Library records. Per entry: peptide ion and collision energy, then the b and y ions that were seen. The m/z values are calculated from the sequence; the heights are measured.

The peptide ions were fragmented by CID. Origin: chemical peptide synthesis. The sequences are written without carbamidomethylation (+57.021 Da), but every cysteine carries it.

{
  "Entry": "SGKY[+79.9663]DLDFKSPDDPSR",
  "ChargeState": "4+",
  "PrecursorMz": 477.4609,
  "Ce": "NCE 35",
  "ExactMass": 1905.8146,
  "mz": [359.204, 516.880, 430.165, 524.757, 582.270, 774.816, 372.652, 717.303, 588.261, 631.212, 180.106, 451.222, 611.263, 262.151, 607.268, 316.110, 516.185, 659.789, 744.296, 350.173, 426.210, 440.195, 464.553, 343.659, 773.342, 237.619, 388.516, 407.844, 589.258, 638.812, 859.323, 175.119, 387.175, 503.700, 567.747, 686.310, 378.834, 578.242, 545.563, 549.231, 1006.392, 258.596, 295.132, 301.151, 696.326],
  "h": [100, 61, 54, 41, 28, 24, 20, 18, 16, 14, 13, 12, 11, 10, 10, 9, 9, 8, 8, 7, 7, 7, 7, 6, 6, 5, 5, 5, 5, 5, 5, 4, 4, 4, 4, 4, 3, 3, 2, 2, 2, 1, 1, 1, 1],
  "label": ["y3", "b13^3+", "b7^2+", "y9^2+", "y10^2+", "b13^2+", "b6^2+", "b12^2+", "y14^3+", "b5", "y3^2+", "y8^2+", "b10^2+", "y2", "y15^3+", "b5^2+", "b4", "b11^2+", "b6", "y9^3+", "y11^3+", "b11^3+", "y12^3+", "y6^2+", "y7", "y4^2+", "y10^3+", "b10^3+", "y5", "y11^2+", "b7", "y1", "y7^2+", "b8^2+", "b9^2+", "y6", "b9^3+", "b15^3+", "y13^3+", "b14^3+", "b8", "b4^2+", "y5^2+", "y8^3+", "y12^2+"]
}

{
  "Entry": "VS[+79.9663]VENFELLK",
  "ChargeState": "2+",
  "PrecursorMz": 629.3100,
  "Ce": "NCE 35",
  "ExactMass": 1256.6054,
  "mz": [495.185, 579.776, 892.477, 763.435, 502.324, 991.546, 373.281, 649.392, 496.277, 260.197, 609.228, 267.074, 382.221, 1111.507, 1158.544, 756.296, 885.339, 998.423, 366.142],
  "h": [100, 96, 68, 63, 53, 36, 34, 34, 23, 19, 19, 16, 14, 11, 9, 5, 5, 5, 4],
  "label": ["b4", "y9^2+", "y7", "y6", "y4", "y8", "y3", "y5", "y8^2+", "y2", "b5", "b2", "y6^2+", "b9", "y9", "b6", "b7", "b8", "b3"]
}

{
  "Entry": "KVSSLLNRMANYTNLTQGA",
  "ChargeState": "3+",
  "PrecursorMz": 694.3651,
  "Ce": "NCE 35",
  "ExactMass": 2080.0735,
  "mz": [968.009, 903.980, 853.456, 603.310, 796.914, 739.893, 976.997, 275.135, 376.183, 996.520, 607.837, 550.816, 628.403, 258.163, 449.777, 489.267, 515.319, 670.325, 704.357, 867.421, 883.946, 927.462, 981.464, 727.346, 783.888, 840.430],
  "h": [100, 85, 78, 23, 23, 10, 8, 6, 6, 6, 5, 4, 4, 2, 2, 2, 2, 2, 2, 2, 2, 2, 2, 1, 1, 1],
  "label": ["b17^2+", "b16^2+", "b15^2+", "y6", "b14^2+", "b13^2+", "y18^2+", "y3", "y4", "b18^2+", "b11^2+", "b10^2+", "b6", "b5^2+", "b8^2+", "y5", "b5", "y12^2+", "y7", "y8", "y16^2+", "y17^2+", "y9", "y13^2+", "y14^2+", "y15^2+"]
}

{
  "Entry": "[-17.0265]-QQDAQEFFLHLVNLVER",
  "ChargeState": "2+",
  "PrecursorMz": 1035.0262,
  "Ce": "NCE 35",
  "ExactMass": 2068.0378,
  "mz": [979.568, 857.967, 683.263, 842.509, 1092.652, 1239.721, 729.425, 630.357, 1227.543, 1386.789, 830.332, 1340.627, 355.125, 1439.695, 693.898, 977.400, 426.162, 554.221, 758.420, 822.449, 1515.832, 516.314, 915.481, 1553.738, 403.230, 614.275, 1894.933, 833.915, 883.449, 947.970, 1666.822, 1765.891, 304.162, 620.364, 720.351, 777.373, 1090.484, 490.288, 1643.890],
  "h": [100, 57, 49, 46, 38, 38, 37, 27, 23, 23, 22, 21, 16, 15, 13, 13, 10, 9, 9, 9, 9, 7, 7, 7, 5, 5, 4, 3, 3, 3, 3, 3, 2, 2, 2, 2, 2, 1, 1],
  "label": ["y8", "y14^2+", "b6", "y7", "y9", "y10", "y6", "y5", "b10", "y11", "b7", "b11", "b3", "b12", "y11^2+", "b8", "b4", "b5", "y12^2+", "y13^2+", "y12", "y4", "y15^2+", "b13", "y3", "b10^2+", "b16", "b14^2+", "b15^2+", "b16^2+", "b14", "b15", "y2", "y10^2+", "b12^2+", "b13^2+", "b9", "y8^2+", "y13"]
}

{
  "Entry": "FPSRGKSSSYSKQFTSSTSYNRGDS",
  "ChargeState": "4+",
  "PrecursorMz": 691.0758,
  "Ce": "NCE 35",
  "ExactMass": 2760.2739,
  "mz": [673.378, 798.338, 655.322, 711.306, 638.954, 656.836, 886.084, 548.242, 661.286, 872.076, 888.439, 899.385, 549.272, 592.788, 609.943, 844.923, 931.955, 621.639, 986.417, 587.752, 794.399, 847.442, 720.865, 667.964, 839.725, 982.479, 1073.449, 832.879, 914.411, 934.474, 529.935, 563.618, 725.316, 739.673, 776.701, 957.927, 467.741, 488.262, 526.578, 545.283, 789.363, 245.128, 332.160, 337.193, 356.156, 380.709, 424.225, 434.199, 450.196, 537.228, 555.589, 738.687, 758.680, 760.410, 810.714, 828.735, 1001.443, 399.672, 438.226, 493.712, 1044.959, 1137.517, 1174.497, 217.603, 274.625, 366.517, 395.528, 480.913, 1025.995, 1097.537],
  "h": [100, 63, 53, 45, 43, 38, 35, 32, 28, 27, 25, 25, 23, 23, 23, 23, 20, 18, 18, 15, 15, 15, 13, 12, 12, 12, 12, 10, 10, 10, 8, 8, 8, 8, 8, 8, 7, 7, 7, 7, 7, 5, 5, 5, 5, 5, 5, 5, 5, 5, 5, 5, 5, 5, 5, 5, 5, 3, 3, 3, 3, 3, 3, 2, 2, 2, 2, 2, 2, 2],
  "label": ["b6", "y7", "b18^3+", "y6", "y17^3+", "b12^2+", "b24^3+", "y5", "y12^2+", "y24^3+", "b16^2+", "y8", "b10^2+", "b11^2+", "y16^3+", "b15^2+", "b17^2+", "b17^3+", "y9", "y11^2+", "b14^2+", "b8", "b13^2+", "y18^3+", "y23^3+", "b18^2+", "y10", "y15^2+", "y16^2+", "b9", "b14^3+", "b15^3+", "y13^2+", "y20^3+", "b21^3+", "y17^2+", "b9^2+", "b4", "y14^3+", "b5", "y14^2+", "b2", "b3", "b6^2+", "y6^2+", "b7^2+", "b8^2+", "y4", "y8^2+", "y10^2+", "y15^3+", "b20^3+", "y21^3+", "b7", "y22^3+", "b22^3+", "y18^2+", "y7^2+", "b12^3+", "y9^2+", "y19^2+", "y21^2+", "y11", "y4^2+", "y5^2+", "b10^3+", "b11^3+", "b13^3+", "b19^2+", "b10"]
}

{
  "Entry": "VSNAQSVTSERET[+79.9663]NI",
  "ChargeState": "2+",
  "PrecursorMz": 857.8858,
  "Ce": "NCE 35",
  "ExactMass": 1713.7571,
  "mz": [1029.425, 712.303, 1215.525, 928.377, 764.836, 792.339, 686.347, 735.317, 841.345, 707.814, 1159.570, 556.201, 1128.493, 500.246, 787.394, 372.188, 301.151, 672.296, 1288.613, 1528.664, 587.278, 580.289, 644.810, 874.427, 1003.469, 1414.621, 427.159, 515.216, 608.266, 564.750, 1343.584, 464.692, 1469.627],
  "h": [100, 53, 51, 50, 49, 44, 38, 37, 32, 30, 26, 25, 25, 24, 21, 18, 17, 17, 15, 15, 14, 11, 11, 10, 10, 10, 9, 9, 8, 5, 5, 3, 2],
  "label": ["y8", "y5", "y10", "y7", "y13^2+", "b14^2+", "b7", "b13^2+", "y6", "y12^2+", "b11", "y4", "y9", "b5", "b8", "b4", "b3", "y11^2+", "b12", "y13", "b6", "b11^2+", "b12^2+", "b9", "b10", "y12", "y3", "y8^2+", "y10^2+", "y9^2+", "y11", "y7^2+", "b13"]
}